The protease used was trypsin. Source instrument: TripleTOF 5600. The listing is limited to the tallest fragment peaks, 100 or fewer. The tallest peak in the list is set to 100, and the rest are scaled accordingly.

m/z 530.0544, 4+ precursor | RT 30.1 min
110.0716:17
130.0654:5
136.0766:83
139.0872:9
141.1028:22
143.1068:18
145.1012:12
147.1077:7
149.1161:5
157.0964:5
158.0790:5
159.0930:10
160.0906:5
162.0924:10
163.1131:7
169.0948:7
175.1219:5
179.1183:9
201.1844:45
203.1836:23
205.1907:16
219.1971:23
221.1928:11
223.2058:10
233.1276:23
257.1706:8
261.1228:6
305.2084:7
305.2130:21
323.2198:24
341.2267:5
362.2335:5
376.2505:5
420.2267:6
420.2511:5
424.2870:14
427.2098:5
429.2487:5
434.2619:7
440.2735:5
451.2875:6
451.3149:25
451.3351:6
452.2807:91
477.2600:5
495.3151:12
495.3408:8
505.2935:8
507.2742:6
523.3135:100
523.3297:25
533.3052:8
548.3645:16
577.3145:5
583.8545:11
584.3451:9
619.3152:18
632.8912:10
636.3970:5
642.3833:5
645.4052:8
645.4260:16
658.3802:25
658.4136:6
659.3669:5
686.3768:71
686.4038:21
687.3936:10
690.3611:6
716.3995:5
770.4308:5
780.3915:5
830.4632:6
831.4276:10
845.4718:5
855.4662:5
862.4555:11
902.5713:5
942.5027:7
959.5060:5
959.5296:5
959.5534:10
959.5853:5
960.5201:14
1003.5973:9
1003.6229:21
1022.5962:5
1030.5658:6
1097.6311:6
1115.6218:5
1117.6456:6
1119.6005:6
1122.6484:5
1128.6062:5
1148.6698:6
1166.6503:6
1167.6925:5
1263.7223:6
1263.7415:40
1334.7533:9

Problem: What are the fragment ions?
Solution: 451.3149 [y1+ +K(+304.21)], 548.3645 [y2+ +P], 645.4260 [y3+ +P], 323.2198 [y3++], 902.5713 [y5+ +TR], 1003.6229 [y6+ +T], 583.8545 [y7++ +Y], 1263.7415 [y8+ +P], 1334.7533 [y9+ +A], 452.2807 [b1+ +(+304.21)-F], 523.3135 [b2+ +A], 686.3768 [b3+ +Y], 1148.6698 [y7-H2O+], 659.3669 [y9-NH3++], 424.2870 [a1+], 495.3151 [a2+], 658.3802 [a3+], 233.1276 [YP-CO internal], 261.1228 [YP internal], 619.3152 [PYTTR internal], 136.0766 [immonium Y], 305.2130 [cleaved tag]

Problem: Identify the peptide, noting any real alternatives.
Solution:
1. (+304.21)-FAYPAPYTTRPPK(+304.21) | 0.99

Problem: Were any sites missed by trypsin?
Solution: None.

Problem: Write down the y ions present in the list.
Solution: y1, y2, y3, y5, y6, y7, y8 and y9.

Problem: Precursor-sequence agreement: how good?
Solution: The calculated m/z equals 530.0555; accordingly, the error equals -2.2 ppm.

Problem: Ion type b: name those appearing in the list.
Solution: b1, b2 and b3.